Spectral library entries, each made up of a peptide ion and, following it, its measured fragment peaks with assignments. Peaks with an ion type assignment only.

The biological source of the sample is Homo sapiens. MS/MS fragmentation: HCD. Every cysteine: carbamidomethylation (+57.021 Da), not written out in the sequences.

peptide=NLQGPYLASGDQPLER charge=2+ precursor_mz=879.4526
136.076 14 imm. Y
175.120 17 y1+
186.088 9 internal QG
200.140 49 a2+
228.135 30 b2+
233.131 7 internal PY-CO
261.125 7 internal PY
318.146 9 internal GPY
339.169 8 b3-NH3+
356.194 34 b3+
413.216 17 b4+
514.303 38 y4+
642.359 45 y5+
656.305 9 b6-NH3+
756.879 18 y14-H2O++
757.381 27 y6+
769.393 10 b7-NH3+
814.407 27 y7+
901.441 67 y8+
972.479 100 y9+
1085.559 32 y10+
1248.634 7 y11+
1345.679 43 y12+
1402.703 86 y13+
1513.739 7 y14-NH3+
Confidence: 99%

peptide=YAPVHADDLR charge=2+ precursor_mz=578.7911
110.071 19 imm. H
136.076 40 imm. Y
169.134 32 internal PV-CO
175.119 19 y1+
197.129 8 internal PV
207.113 30 a2+
209.104 7 internal HA
235.108 11 b2+
288.204 100 y2+
332.162 5 b3+
334.188 9 internal PVH
363.681 57 y6++
403.230 14 y3+
405.226 6 internal APVH
413.215 12 y7++
439.157 22 internal HADD
461.741 34 y8++
497.258 8 y9++
518.258 11 y4+
589.294 40 y5+
635.279 17 internal PVHADD
726.354 61 y6+
825.422 19 y7+
869.384 6 b8+
922.475 42 y8+
Confidence: 99%

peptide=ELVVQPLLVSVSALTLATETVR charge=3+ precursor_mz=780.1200
175.119 9 y1+
211.145 10 internal PL
215.139 30 a2+
228.134 9 internal VQ
243.133 44 b2+
324.193 13 b3-H2O+
324.229 9 internal PLL
342.202 42 b3+
504.273 14 y4+
569.337 8 b5+
605.324 52 y5+
676.358 94 y6+
789.444 69 y7+
890.499 100 y8+
892.538 10 b8+
893.542 10 b8+ iso1
940.534 10 y18-H2O++
1003.561 49 y9+
1074.604 12 y10+
1161.647 44 y11+
1347.722 9 y13+
Confidence: 90%

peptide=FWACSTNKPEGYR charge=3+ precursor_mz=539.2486
120.081 60 imm. F
136.075 7 imm. Y
159.092 15 imm. W
175.119 11 y1+
232.075 9 internal AC
306.161 41 a2+
334.155 21 b2+
395.204 14 y3+
526.263 19 y9++
606.275 30 y10++
621.298 82 y5+
632.791 11 y11-H2O++
641.794 100 y11++
734.833 17 y12++
749.394 11 y6+
863.436 11 y7+
964.480 7 y8+
1051.520 22 y9+
Confidence: 99%

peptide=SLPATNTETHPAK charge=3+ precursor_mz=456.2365
110.071 5 imm. H
129.102 5 y1-H2O+
130.086 3 y1-NH3+
141.102 17 internal PA-CO
147.113 7 y1+
169.097 20 internal PA
173.128 100 a2+
201.123 20 b2+
216.097 3 internal TN
218.149 4 y2+
270.145 6 internal PAT
277.157 3 y5++
315.202 30 y3+
384.189 6 internal PATN
389.531 55 y11+++
449.223 4 y8++
452.260 5 y4+
490.743 3 y9-H2O++
491.236 4 y9-NH3++
499.749 9 y9++
535.267 10 y10++
553.310 10 y5+
574.787 13 y11-H2O++
583.793 48 y11++
682.348 8 y6+
783.394 10 y7+
897.442 9 y8+
998.490 18 y9+
1069.522 7 y10+
Confidence: 99%